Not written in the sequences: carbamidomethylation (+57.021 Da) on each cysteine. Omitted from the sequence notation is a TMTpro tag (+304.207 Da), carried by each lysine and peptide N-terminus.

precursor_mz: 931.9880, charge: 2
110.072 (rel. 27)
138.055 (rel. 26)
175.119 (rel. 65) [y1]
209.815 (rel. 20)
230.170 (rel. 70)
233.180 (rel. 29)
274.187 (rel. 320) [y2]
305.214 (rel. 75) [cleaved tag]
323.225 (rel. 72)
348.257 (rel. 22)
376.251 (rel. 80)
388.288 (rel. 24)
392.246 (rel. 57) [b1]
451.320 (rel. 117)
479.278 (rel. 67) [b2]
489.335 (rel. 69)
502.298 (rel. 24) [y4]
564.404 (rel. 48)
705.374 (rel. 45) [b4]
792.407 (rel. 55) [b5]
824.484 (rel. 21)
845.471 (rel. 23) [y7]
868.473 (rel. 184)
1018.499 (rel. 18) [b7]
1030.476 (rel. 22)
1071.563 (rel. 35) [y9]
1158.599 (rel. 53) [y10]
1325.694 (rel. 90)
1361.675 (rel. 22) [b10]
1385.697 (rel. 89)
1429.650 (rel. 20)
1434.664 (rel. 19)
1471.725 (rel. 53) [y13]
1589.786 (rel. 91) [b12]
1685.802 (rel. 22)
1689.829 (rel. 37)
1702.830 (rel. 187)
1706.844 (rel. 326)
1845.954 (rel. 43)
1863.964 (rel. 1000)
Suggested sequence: SSPESPETIELDVR (prob. 0.99)
Chemical formula: C73[13C]7H132N18[15N]2O30
Error: +1.1 ppm
Cleavages seen: 8 of 13
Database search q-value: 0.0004
Protein match: Basement membrane-specific heparan sulfate proteoglycan core protein (HSPG2, A0A9F5JAX4)
Organism: Python bivittatus
Stretches of unproven order: P3-E4, P6-E7, T8-E10, L11-D12

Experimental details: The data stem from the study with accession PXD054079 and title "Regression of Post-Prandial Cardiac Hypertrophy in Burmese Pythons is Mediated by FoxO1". Taxon: Python bivittatus. Sample conditions: material: heart ventricle tissue; mixed: pooled feeding timepoints (TMT multiplex). The digest was prepared with trypsin. Tandem mass spectra were obtained on Q Exactive HF-X. Fragments with a clear isotope pattern were recalculated as singly charged ions.